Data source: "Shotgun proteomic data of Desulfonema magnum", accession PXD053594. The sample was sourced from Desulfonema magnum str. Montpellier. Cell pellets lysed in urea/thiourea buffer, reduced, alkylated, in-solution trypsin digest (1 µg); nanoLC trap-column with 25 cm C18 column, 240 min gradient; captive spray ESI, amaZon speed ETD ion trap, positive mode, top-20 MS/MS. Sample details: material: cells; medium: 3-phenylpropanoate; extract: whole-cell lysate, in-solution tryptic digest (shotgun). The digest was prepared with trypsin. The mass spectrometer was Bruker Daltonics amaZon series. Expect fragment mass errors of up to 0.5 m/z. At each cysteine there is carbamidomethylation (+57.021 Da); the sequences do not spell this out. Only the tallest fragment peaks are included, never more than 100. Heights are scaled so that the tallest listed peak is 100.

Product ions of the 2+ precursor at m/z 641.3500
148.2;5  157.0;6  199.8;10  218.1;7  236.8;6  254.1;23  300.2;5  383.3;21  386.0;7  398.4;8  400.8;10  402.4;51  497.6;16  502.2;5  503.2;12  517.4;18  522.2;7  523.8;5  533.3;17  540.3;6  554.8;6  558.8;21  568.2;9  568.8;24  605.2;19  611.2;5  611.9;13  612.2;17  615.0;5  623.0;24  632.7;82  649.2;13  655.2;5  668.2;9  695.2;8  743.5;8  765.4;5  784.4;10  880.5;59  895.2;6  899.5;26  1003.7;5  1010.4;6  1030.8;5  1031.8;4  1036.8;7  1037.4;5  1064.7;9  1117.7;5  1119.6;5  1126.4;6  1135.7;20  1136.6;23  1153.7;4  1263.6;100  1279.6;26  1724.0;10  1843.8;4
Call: RPEGVPEDLAAK - secure
Mods: none | Chemical formula: C55H92N16O19 | Monoisotopic mass: 1280.6725 Da | Matched intensity: 42% | Bonds covered: 8 of 11 | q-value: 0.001 | Precursor neutral mass: 1280.685 Da | Order not fixed by the main ion series: R1-P2, G4-V5, P6-E7
Fragment assignments:
218.1 → y2
254.1 → b2
383.3 → b3
402.4 → y4
497.6 → b9^2+
517.4 → y5
522.2 → b5-17
632.7 → parent-18^2+
743.5 → y7
765.4 → b7
880.5 → b8
899.5 → y9
1010.4 → y10-18
1064.7 → b10
1117.7 → b11-18
1135.7 → b11